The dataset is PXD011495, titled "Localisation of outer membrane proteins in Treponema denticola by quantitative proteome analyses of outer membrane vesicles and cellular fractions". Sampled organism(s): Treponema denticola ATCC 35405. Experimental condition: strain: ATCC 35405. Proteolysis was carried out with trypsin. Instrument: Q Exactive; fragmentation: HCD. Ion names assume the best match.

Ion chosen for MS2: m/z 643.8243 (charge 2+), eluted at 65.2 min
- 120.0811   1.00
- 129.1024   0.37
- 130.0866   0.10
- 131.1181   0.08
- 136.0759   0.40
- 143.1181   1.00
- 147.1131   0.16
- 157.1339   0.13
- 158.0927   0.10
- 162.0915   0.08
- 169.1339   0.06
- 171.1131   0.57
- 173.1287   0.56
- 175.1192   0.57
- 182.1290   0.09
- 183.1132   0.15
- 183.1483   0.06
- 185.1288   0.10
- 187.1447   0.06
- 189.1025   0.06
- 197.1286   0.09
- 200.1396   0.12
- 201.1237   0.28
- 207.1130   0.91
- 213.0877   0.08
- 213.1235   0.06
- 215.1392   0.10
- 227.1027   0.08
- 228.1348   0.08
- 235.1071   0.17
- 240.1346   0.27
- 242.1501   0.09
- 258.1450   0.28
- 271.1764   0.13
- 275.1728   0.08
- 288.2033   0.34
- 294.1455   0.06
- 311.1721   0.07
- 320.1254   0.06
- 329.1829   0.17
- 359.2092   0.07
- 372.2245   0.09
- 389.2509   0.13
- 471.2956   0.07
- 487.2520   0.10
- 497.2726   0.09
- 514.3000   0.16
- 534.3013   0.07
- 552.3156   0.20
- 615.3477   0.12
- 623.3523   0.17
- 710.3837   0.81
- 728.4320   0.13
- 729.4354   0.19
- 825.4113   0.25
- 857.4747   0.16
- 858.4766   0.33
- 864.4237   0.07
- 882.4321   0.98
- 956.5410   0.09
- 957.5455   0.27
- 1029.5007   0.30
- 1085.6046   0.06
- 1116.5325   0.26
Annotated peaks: 175.1192 -> y1 +R, 288.2033 -> y2 +L, 389.2509 -> y3 +T, 552.3156 -> y4 +Y, 623.3523 -> y5 +A, 710.3837 -> y6 +S, 825.4113 -> y7 +D, 882.4321 -> y8 +G, 1029.5007 -> y9 +F, 1116.5325 -> y10 +S, 171.1131 -> b2 +GL, 258.1450 -> b3 +S, 158.0927 -> y1-17, 271.1764 -> y2-17, 372.2245 -> y3-17, 534.3013 -> y4-18, 864.4237 -> y8-18, 240.1346 -> b3-18, 143.1181 -> a2, 173.1287 -> int(LS-28), 183.1132 -> int(LS-18), 187.1447 -> int(TL-28), 197.1286 -> int(TL-18), 201.1237 -> int(LS), 207.1130 -> int(SF-28), 215.1392 -> int(TL), 235.1071 -> int(SF), 320.1254 -> int(FGD), 120.0811 -> imm(F), 136.0759 -> imm(Y)
Candidates, best first:
* GLSFGDSAYTLR (prob. 0.99)
Monoisotopic mass: 1285.6303 Da
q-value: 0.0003
Source protein: Membrane protein insertase YidC (yidC, Q73JM1)
Location: 205-216
Species: Treponema denticola
Order not shown by the fragments: G1-L2